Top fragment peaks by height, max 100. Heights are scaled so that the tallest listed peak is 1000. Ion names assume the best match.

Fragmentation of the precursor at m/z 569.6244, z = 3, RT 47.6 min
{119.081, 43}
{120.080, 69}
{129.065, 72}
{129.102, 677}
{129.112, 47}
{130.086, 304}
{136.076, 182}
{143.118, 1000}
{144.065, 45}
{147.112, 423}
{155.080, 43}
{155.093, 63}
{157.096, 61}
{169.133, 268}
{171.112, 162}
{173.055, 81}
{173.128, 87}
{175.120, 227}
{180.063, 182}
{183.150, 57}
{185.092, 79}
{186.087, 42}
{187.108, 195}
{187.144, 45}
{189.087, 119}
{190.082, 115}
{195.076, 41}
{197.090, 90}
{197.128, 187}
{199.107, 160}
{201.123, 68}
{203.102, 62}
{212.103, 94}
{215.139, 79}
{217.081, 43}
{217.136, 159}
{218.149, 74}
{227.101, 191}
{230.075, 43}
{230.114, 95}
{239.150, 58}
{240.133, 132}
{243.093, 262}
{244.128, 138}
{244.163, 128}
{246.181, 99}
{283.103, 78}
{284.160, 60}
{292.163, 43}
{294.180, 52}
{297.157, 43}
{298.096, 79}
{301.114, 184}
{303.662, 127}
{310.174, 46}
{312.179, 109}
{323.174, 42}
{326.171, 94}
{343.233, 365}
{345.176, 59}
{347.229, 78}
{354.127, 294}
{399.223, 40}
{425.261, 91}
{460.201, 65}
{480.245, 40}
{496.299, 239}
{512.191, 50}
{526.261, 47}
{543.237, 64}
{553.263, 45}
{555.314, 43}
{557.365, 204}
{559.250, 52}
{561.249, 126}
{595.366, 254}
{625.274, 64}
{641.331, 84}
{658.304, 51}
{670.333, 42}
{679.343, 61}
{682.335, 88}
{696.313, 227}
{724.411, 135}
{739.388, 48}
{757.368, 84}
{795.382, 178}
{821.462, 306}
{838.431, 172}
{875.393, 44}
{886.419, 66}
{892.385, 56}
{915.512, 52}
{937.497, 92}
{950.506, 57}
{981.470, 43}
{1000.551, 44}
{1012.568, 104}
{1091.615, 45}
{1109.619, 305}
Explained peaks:
y1: 175.12
y2: 312.18
y3: 425.26
y4: 496.30
y5: 595.37
y6: 724.41
y7: 821.46
y8: 950.51
b2: 217.08
b4: 460.20
b5: 561.25
b6: 658.30
b7: 757.37
b8: 886.42
b5-H2O: 543.24
a2: 189.09
imm(R): 129.11
Top hit: DTGK(cm)TPVEPEVAIHR 70%

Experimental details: The study covers Caenorhabditis elegans and Homo sapiens. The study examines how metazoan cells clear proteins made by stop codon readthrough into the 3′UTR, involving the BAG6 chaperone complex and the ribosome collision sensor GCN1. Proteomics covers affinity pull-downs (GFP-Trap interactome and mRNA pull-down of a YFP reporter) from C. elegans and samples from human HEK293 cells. Enzymatic digestion was performed using trypsin. Run on Q Exactive HF, fragmented with HCD.